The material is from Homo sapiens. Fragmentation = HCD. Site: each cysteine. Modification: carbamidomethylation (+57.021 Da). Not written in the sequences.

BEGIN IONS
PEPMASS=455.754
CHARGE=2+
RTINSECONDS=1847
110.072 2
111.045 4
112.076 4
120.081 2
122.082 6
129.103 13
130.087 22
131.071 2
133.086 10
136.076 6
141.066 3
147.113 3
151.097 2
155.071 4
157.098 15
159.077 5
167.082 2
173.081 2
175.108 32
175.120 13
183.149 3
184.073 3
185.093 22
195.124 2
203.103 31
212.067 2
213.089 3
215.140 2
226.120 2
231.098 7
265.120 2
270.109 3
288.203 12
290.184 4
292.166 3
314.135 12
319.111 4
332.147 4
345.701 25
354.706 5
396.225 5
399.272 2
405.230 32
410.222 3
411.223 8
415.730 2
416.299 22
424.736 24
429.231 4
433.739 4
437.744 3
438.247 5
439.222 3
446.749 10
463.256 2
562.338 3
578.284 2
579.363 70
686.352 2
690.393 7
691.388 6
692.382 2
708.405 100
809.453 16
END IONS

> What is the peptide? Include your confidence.
TTEYKLR, near certain

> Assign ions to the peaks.
  175.120 y1
  288.203 y2
  416.299 y3
  579.363 y4
  290.184 y4++
  708.405 y5
  354.706 y5++
  809.453 y6
  405.230 y6++
  203.103 b2
  332.147 b3
  399.272 y3-NH3
  562.338 y4-NH3
  690.393 y5-H2O
  345.701 y5-H2O++
  396.225 y6-H2O++
  185.093 b2-H2O
  314.135 b3-H2O
  175.108 a2
  446.749 precursor-H2O++
  213.089 int(TE-H2O)
  231.098 int(TE)
  292.166 int(YK)
  136.076 immonium Y

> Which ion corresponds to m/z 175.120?
Peak m/z 175.120 -> y1: the last residue (R), charge 1+.

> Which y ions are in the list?
y1, y2, y3, y4, y5 and y6.

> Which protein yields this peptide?
Tyrosine-protein phosphatase non-receptor type 6 (PTPN6, P29350), residues 387 to 393.

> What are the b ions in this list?
b2 and b3.